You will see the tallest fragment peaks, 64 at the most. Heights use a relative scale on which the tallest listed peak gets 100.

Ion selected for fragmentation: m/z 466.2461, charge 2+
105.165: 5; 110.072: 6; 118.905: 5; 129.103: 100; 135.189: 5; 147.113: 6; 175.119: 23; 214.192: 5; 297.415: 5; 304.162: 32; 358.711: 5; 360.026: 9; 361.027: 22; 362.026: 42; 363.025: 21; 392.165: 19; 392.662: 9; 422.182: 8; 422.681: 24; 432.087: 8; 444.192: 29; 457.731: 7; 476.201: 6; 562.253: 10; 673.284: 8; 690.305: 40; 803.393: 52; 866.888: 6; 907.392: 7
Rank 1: KLQEEER - 40%; or KLEEQER - 35%; or KLAEDAER - 15%
More than one sequence is compatible with the scan.
Precursor neutral mass: 930.478 Da
Annotated peaks, taking the likeliest candidate: {"y(1)": 175.119, "a(2)": 214.192, "y(2)": 304.162, "precursor-NH3(2+)": 457.731, "y(4)": 562.253, "y(5)-NH3": 673.284, "y(5)": 690.305, "y(6)": 803.393}

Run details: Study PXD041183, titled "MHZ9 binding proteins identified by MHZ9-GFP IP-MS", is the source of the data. In terms of species, the sample is from Oryza sativa. Sample details: material: etiolated seedlings; treatment: ethylene; dose: 10 μL/L; time: 8 h ethylene, 2-day-old seedlings; extract: GFP-Trap immunoprecipitation. Peptides were generated by digestion with trypsin. The spectra were recorded on Q Exactive.